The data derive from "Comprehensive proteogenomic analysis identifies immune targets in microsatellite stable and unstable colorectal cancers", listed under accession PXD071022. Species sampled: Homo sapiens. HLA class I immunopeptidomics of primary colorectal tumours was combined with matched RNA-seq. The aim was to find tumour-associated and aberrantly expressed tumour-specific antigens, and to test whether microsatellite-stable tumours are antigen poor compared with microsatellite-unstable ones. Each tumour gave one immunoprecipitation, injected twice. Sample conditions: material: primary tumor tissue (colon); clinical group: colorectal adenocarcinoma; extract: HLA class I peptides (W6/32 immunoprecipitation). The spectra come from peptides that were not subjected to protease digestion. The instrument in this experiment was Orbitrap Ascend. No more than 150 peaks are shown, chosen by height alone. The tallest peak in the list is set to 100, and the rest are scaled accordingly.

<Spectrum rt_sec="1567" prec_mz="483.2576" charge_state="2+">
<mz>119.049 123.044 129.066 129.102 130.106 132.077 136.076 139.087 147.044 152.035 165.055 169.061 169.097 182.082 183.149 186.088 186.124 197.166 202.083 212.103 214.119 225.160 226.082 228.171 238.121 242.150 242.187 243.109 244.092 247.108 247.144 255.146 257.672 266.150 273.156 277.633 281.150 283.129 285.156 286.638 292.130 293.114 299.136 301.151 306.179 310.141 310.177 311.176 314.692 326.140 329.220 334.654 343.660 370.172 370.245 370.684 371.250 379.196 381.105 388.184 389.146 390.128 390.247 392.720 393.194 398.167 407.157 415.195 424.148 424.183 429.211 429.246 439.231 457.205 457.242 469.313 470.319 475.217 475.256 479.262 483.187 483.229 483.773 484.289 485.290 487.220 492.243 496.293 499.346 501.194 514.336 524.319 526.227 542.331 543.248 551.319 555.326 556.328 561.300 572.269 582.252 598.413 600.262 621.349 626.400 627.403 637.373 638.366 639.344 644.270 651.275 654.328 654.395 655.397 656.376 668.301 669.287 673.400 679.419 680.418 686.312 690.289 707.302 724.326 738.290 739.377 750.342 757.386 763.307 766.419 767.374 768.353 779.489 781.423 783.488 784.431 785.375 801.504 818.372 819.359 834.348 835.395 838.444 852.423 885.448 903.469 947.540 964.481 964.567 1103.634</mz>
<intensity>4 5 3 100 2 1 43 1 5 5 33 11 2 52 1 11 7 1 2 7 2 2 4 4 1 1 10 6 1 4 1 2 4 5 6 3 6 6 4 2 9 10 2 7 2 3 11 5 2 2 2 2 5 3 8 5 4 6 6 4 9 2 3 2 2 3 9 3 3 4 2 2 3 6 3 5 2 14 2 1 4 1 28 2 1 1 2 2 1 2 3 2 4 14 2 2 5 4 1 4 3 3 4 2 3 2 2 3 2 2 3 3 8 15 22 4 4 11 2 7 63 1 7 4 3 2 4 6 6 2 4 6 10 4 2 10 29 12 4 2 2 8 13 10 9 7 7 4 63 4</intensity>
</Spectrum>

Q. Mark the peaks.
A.
* 182.082 = y1
* 136.076 = imm(Y)
* 656.376 = b7
* 542.331 = b6
* 293.114 = y2-NH3
* 242.187 = b2
* 784.431 = b8
* 852.423 = y8
* 292.130 = y2-H2O
* 407.157 = y3-NH3
* 835.395 = y8-NH3
* 301.151 = SGGV internal
* 707.302 = y7-NH3
* 724.326 = y7
* 424.183 = y3
* 310.141 = y2
* 514.336 = a6
* 638.366 = b7-H2O
* 392.720 = b8(2+)
* 214.119 = GGV internal
* 639.344 = b7-NH3
* 202.083 = SGG internal
* 766.419 = b8-H2O
* 524.319 = b6-H2O
* 329.220 = b3
* 225.160 = b2-NH3

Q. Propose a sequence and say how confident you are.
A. LKSGGVNQY (very strong)
Probable second peptide in the scan: GKSDSPNVY, 2+, precursor 483.73. Ions: b2 186.124, b3 273.156, y2 281.150, b4 388.184, b5 475.217, y4 492.243, b6 572.269, b7 686.312, b8 785.375